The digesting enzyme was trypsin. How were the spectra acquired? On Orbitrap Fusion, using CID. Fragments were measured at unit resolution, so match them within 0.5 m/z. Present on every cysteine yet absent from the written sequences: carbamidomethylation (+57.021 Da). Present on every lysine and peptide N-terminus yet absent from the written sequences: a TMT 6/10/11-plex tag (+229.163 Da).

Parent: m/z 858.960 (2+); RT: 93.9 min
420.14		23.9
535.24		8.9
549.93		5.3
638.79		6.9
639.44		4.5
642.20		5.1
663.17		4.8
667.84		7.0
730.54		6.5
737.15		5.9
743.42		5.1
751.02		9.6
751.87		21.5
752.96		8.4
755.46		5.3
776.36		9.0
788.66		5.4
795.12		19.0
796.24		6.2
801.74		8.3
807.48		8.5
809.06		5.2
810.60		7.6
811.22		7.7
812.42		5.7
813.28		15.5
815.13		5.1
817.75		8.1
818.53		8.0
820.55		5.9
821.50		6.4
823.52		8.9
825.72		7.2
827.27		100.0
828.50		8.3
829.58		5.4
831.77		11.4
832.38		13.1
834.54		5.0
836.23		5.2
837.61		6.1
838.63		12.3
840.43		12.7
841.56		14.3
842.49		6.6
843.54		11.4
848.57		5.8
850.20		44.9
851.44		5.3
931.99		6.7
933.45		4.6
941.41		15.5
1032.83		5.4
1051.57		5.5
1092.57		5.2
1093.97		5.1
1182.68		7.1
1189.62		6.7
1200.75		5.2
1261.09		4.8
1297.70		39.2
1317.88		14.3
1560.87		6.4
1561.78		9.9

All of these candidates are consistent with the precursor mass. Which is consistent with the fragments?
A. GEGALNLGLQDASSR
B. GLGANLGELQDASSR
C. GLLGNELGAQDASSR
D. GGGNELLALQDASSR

B - GLGANLGELQDASSR. Looking at matched b and y ions, we get 7 for A, 13 for B, 7 for C and 7 for D.

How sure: 99%
Assignments:
ion	m/z
parent-H2O++	850.20
b11	1297.70
y4	420.14
b8	941.41
y7	776.36
y5	535.24
b10	1182.68
y11	1189.62
b6	755.46
y6	663.17